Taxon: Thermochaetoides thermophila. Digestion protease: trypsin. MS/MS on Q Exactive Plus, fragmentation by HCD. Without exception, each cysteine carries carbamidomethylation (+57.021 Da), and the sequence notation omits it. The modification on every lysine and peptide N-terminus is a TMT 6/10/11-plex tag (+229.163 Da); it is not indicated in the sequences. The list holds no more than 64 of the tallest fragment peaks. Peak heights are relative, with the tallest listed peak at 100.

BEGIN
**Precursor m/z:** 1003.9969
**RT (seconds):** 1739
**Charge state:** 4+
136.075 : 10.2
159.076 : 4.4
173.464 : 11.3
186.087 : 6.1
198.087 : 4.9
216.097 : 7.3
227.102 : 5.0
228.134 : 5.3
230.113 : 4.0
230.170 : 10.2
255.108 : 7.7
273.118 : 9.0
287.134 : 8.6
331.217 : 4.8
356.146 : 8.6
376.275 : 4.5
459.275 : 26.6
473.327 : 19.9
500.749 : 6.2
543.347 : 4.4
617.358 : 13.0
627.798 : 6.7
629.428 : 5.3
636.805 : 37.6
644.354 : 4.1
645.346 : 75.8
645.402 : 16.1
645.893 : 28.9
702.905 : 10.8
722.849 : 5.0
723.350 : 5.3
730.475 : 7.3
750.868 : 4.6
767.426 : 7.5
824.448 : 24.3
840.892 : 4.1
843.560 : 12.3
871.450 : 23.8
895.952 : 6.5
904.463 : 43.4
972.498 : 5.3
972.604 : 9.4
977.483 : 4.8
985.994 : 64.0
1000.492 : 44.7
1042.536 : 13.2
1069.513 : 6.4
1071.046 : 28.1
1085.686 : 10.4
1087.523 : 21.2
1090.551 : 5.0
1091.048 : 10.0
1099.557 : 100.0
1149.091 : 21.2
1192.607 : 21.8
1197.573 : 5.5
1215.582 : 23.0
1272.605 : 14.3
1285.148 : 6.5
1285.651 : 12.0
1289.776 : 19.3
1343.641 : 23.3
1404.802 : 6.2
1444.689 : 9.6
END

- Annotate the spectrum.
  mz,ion
1099.557,y17^2+
985.994,y14^2+
1000.492,b6
904.463,y13^2+
1071.046,y16^2+
459.275,b2
824.448,y12^2+
871.450,b5
1343.641,b10
1215.582,b8
1192.607,y19^2+
1087.523,b7
1149.091,y18^2+
473.327,y2
1289.776,y9
1272.605,b9
1042.536,y15^2+
617.358,a3
843.560,y5
1285.651,y21^2+ M+1
702.905,y10^2+
1085.686,y7
230.170,whole tag
136.075,imm. Y
1091.048,y17-NH3^2+
1444.689,b11
972.604,y6
273.118,SQG internal
356.146,PEE internal
287.134,TGQ internal
255.108,SQG-H2O internal
767.426,y11^2+
730.475,y4
216.097,SQ internal
895.952,y13-NH3^2+
1285.148,y21^2+
1069.513,b7-H2O
1404.802,y10
186.087,QG internal
1197.573,b8-H2O
228.134,GGL internal
972.498,a6
629.428,y3
1090.551,y17-H2O^2+
227.102,PE internal
198.087,SQ-H2O internal
331.217,b1
977.483,y14-NH3^2+
376.275,y1
543.347,y7^2+
159.076,TG internal
230.113,GAT internal

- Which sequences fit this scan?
  TQWPEESQGATGQSVGGLYCNEDGFLELTRPK
Confidence in the match: secure, 99%

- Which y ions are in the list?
  y1, y2, y3, y4, y5, y6, y7, y9, y10, y11, y12, y13, y14, y15, y16, y17, y18, y19 and y21.

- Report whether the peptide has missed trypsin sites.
  None.

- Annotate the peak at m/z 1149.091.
  What appears at m/z 1149.091 is y18^2+, namely the last 18 residues (VGGLYCNEDGFLELTRPK), charge 2+.